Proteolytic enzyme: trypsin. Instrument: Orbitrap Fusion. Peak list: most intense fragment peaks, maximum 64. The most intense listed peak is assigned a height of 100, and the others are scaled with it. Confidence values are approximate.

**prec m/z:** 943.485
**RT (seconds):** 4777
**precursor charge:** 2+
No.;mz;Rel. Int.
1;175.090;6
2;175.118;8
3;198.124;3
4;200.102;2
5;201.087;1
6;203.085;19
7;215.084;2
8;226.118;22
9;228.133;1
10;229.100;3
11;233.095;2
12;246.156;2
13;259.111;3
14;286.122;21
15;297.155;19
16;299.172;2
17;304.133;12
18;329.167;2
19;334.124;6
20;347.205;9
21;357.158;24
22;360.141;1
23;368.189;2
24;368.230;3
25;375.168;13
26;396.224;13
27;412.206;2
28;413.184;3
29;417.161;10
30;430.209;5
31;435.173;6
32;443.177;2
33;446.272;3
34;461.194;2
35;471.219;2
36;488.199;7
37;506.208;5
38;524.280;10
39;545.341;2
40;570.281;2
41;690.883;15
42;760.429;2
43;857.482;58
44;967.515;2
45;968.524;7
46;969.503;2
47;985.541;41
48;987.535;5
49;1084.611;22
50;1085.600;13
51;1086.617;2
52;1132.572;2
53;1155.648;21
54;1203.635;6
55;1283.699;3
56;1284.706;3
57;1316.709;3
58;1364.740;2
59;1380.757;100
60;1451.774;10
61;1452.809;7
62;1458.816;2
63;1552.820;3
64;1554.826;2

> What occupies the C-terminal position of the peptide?
That is arginine (R).

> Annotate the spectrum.
y1 175.118, y2 246.156, y3 347.205, y4 446.272, y5 545.341, y7 760.429, y8 857.482, y9 985.541, y10 1084.611, y11 1155.648, y12 1283.699, y13 1380.757, y13²⁺ 690.883, b2 203.085, b3 334.124, b4 435.173, b5 506.208, y9-NH3 968.524, b4-H2O 417.161, b5-H2O 488.199, a2 175.090, int. PQ-CO 198.124, int. QA 200.102, int. MT-H2O 215.084, int. PQ 226.118, int. VQ 228.133, int. MT 233.095, int. AMT-H2O 286.122, int. APQ 297.155, int. QAV 299.172, int. AMT 304.133, int. APQA 368.189, int. AMTA 375.168, int. PQAV 396.224, int. PQAVQ 524.280, y12+i 1284.706

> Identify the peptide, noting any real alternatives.
MAMTAPQAVQPSQVVTAR - confident

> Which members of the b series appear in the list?
b2, b3, b4 and b5.

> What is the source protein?
Peptidoglycan binding-like domain-containing protein (SPO2746, Q5LPV3, Ruegeria pomeroyi), residues 180 to 197.

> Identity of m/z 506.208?
Identity of m/z 506.208: b5 - the first 5 residues (MAMTA), charge 1+.

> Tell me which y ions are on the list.
y1, y2, y3, y4, y5, y7, y8, y9, y10, y11, y12 and y13.